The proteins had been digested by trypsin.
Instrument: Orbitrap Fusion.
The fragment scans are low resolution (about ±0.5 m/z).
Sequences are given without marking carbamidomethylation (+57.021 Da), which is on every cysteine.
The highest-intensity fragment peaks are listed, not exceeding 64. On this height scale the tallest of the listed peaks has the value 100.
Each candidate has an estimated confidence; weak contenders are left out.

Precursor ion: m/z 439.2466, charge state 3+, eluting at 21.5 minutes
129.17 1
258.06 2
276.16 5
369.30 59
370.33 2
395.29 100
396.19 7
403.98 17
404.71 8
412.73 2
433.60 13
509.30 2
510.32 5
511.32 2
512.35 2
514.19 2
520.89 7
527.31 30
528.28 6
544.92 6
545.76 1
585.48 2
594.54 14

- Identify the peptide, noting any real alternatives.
  KVLADIRDEEK (confidence 0.99)

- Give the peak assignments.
  y2 at 276.16, y6(2+) at 395.29, y9(2+) at 544.92, y10(2+) at 594.54, b5 at 527.31, b9(2+) at 520.89, b5-18 at 509.30, b5-17 at 510.32, precursor-18(3+) at 433.60, b5-17+i at 511.32, b5+i at 528.28

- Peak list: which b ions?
  b5 and b9.

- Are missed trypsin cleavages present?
  2 missed, following K1 and R7.

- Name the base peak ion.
  The peak at m/z 395.29 is assigned to y6(2+), which represents the last 6 residues (IRDEEK), charge 2+.

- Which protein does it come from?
  Demethoxyubiquinone hydroxylase family protein (PTZ04_11995, A0ABT5USZ7), residues 53 to 63 (shared; other genes: 2).